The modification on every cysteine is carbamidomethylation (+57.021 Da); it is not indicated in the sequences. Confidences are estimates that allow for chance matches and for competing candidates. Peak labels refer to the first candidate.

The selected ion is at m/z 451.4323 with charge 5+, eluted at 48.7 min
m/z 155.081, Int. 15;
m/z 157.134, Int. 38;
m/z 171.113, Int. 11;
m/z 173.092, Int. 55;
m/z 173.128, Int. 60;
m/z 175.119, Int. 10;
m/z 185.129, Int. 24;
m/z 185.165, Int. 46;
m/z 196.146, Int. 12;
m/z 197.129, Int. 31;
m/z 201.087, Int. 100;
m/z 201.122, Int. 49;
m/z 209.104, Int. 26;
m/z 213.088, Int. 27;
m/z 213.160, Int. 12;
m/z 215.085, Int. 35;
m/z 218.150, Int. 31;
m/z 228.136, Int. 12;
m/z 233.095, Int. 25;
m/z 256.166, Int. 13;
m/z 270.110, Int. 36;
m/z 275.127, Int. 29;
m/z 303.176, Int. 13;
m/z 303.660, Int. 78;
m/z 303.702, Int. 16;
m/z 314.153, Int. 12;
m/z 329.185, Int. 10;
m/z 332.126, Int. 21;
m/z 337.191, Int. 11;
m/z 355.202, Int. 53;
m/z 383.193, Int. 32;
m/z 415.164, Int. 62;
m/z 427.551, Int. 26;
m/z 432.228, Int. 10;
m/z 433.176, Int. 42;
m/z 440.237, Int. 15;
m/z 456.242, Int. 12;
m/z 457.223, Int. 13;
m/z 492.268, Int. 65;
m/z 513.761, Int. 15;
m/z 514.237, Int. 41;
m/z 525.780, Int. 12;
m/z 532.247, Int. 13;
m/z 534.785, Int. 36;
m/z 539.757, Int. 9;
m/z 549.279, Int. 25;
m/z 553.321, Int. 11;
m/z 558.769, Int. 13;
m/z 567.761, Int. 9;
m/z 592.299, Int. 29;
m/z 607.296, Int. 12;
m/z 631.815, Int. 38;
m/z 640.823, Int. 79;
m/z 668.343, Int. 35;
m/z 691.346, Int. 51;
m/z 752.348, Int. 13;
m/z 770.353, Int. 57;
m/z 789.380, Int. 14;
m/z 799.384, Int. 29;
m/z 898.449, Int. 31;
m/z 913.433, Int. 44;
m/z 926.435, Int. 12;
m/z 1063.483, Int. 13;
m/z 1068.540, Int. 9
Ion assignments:
171.113 internal GL
173.092 a2
185.165 internal IV-CO
201.087 b2
201.122 y2-NH3
209.104 internal HA
213.088 internal PD
213.160 internal IV
215.085 internal MT-H2O
218.150 y2
228.136 internal VQ
233.095 internal MT
270.110 internal PDG
275.127 internal HH
329.185 internal TVQ
332.126 b3
355.202 y3
383.193 internal PDGL
415.164 b4-H2O
427.551 y11^3
433.176 b4
492.268 y4
514.237 b5-H2O
525.780 y9-H2O^2
532.247 b5
534.785 y9^2
592.299 y10^2
607.296 y5
631.815 y11-H2O^2
640.823 y11^2
691.346 y12^2
752.348 y6-H2O
770.353 y6
898.449 y7
Leading candidate: AEMTVQIVTPDGLKYDHHAK (confidence 99%)
Modifications: none; Precursor error: -0.4 ppm; Source protein: ATP synthase epsilon chain (atpC, P95790); Residues: 2-21; Protein's organism: Streptococcus mutans; Observed mass: 2252.125 Da

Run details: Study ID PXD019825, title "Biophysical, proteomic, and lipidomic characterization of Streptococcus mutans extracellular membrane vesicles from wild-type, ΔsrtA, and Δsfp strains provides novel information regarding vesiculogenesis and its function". Sample: Streptococcus mutans serotype C. Conditions of this sample: material: cytoplasmic membrane; medium: Terleckyj defined medium; genotype: wild type. Protease for the digest: trypsin. Data acquired on Q Exactive HF.